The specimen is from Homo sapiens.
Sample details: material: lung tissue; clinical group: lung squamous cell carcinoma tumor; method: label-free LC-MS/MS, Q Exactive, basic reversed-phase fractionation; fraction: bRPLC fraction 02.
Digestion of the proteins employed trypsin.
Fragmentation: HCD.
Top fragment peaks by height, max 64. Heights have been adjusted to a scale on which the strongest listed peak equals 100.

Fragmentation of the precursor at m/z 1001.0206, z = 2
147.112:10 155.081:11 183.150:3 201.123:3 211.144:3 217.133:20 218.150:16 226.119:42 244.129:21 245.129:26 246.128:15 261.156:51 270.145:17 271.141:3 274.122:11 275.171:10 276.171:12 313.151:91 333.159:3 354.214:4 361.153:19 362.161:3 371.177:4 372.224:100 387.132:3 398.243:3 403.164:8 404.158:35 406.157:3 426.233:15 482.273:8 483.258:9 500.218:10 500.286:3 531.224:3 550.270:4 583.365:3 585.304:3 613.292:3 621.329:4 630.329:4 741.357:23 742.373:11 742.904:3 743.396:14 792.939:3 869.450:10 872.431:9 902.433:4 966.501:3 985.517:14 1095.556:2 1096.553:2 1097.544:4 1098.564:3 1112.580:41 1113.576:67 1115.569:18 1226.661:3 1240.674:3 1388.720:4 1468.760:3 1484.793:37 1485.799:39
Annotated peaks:
- y1, 147.112
- y2-NH3, 201.123
- y2, 218.150
- b2-H2O, 226.119
- b2, 244.129
- y3, 275.171
- y4-H2O, 354.214
- C[Carbamidomethyl]IP internal, 371.177
- y4, 372.224
- LC[Carbamidomethyl]E internal, 403.164
- b3, 404.158
- y5-NH3, 483.258
- PLC[Carbamidomethyl]E internal, 500.218
- y5, 500.286
- C[Carbamidomethyl]ELQ internal, 531.224
- PFKPL internal, 583.365
- PLC[Carbamidomethyl]ELQ internal, 741.357
- b12-H2O++, 742.373
- y13++, 742.904
- PFKPLC[Carbamidomethyl] internal, 743.396
- b7-NH3, 872.431
- y8, 902.433
- y10-NH3, 1095.556
- y10-NH3 isotope, 1096.553
- y10, 1112.580
- y11, 1240.674
- y13, 1484.793
- y13 isotope, 1485.799
Plausible peptides:
1. [Carbamyl]-SLC[Carbamidomethyl]IPFKPLC[Carbamidomethyl]ELQPGAK, 0.99
Modifications: carbamylation on the N-terminus, carbamidomethylation on C3 and carbamidomethylation on C10 | Formula: C89H145N23O25S2 | Calculated mass: 2000.0223 Da | Cleavages seen: 11 of 16 | Protein's organism: Homo sapiens | Precursor neutral mass: 2000.027 Da